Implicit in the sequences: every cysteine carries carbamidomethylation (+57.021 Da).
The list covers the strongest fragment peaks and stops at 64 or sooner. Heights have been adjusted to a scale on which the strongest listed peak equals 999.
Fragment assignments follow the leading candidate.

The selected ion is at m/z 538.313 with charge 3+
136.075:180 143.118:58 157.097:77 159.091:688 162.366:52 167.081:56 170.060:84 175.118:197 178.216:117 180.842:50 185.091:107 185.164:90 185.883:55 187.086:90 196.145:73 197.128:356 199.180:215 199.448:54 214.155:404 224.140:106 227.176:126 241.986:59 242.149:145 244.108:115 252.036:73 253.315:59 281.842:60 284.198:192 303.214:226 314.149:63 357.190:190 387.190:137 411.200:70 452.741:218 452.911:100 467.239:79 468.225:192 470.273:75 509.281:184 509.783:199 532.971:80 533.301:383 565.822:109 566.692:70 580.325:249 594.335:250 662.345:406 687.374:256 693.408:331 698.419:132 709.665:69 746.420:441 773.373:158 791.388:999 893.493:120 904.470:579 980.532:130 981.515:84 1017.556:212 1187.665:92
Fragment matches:
  175.118 y1 +R
  791.388 y9
  904.470 y10 +L
  452.741 y10^2
  1017.556 y11 +L
  509.281 y11^2
  565.822 y12^2 +L
  1187.665 y13 +G
  594.335 y13^2
  773.373 y9-18
  387.190 y9-18^2
  143.118 a2
  284.198 int. GLL
  136.075 Y immonium
  509.783 y11^2+i
Plausible peptides: {"AVRVGLLLGGGGVYGS[-18.0106]R": "35%"}
Observed mass: 1611.917 Da

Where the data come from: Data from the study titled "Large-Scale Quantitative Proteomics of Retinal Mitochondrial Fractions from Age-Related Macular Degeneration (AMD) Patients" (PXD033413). The sample was taken from Homo sapiens. The sample: material: retinal pigment epithelium, organelle-enriched fraction; clinical group: no AMD (Minnesota Grading System stage 1). Digest: trypsin. Source instrument: Orbitrap Fusion Lumos.